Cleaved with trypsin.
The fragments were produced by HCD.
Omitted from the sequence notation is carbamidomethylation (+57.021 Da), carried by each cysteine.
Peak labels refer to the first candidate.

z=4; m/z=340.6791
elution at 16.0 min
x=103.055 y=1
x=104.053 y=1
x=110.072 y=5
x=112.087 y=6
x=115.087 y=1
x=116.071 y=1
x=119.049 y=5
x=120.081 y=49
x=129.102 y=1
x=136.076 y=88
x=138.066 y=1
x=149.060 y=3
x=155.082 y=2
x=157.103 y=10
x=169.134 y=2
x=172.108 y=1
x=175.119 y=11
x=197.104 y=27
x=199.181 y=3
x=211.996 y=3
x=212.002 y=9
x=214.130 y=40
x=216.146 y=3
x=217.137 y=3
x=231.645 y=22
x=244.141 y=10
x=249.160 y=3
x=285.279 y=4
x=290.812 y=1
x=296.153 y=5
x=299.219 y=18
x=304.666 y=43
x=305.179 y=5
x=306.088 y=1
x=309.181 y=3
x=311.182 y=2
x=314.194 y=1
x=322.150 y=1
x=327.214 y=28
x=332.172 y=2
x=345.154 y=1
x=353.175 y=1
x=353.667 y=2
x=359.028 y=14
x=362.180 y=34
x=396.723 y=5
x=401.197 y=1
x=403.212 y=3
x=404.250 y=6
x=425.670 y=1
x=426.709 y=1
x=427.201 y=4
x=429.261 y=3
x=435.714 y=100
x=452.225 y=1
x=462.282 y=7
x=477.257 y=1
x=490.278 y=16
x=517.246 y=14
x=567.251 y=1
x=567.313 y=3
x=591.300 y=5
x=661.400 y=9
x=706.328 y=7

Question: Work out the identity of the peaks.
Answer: 175.119: y1, 304.666: y4^2+, 362.180: y5^2+, 435.714: y6^2+, 290.812: y6^3+, 517.246: y7^2+, 214.130: b2, 327.214: b3, 490.278: b4, 314.194: y2-17, 477.257: y3-17, 591.300: y4-17, 296.153: y4-17^2+, 706.328: y5-17, 353.175: y5-18^2+, 353.667: y5-17^2+, 426.709: y6-18^2+, 427.201: y6-17^2+, 197.104: b2-17, 299.219: a3, 462.282: a4, 112.087: imm. R-17, 120.081: imm. F, 136.076: imm. Y

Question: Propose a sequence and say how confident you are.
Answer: GRIYFDNYRR
Probability: 99%
Next best: -

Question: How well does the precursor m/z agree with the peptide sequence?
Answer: Against the calculated m/z of 340.6784, the error is +2.1 ppm.